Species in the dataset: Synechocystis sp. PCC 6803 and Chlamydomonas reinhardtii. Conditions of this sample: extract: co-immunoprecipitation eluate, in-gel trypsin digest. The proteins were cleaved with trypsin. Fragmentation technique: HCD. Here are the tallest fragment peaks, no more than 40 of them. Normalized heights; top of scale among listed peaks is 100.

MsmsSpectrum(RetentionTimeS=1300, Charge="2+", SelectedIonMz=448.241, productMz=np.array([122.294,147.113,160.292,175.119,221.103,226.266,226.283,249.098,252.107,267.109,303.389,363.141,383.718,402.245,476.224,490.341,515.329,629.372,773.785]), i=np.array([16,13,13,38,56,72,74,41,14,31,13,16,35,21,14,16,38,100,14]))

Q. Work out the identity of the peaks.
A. y(5) 629.372; b(2)-H2O 249.098; y(1) 175.119; y(4) 515.329; y(6) 2+ 383.718; b(2) 267.109; y(3) 402.245; b(3)-H2O 363.141; b(4)-H2O 476.224; int(HN) 252.107

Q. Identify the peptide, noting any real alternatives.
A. EHNLQVR
Match probability: 99%
Not ruled out: none close

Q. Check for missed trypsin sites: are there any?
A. Missed sites: 0.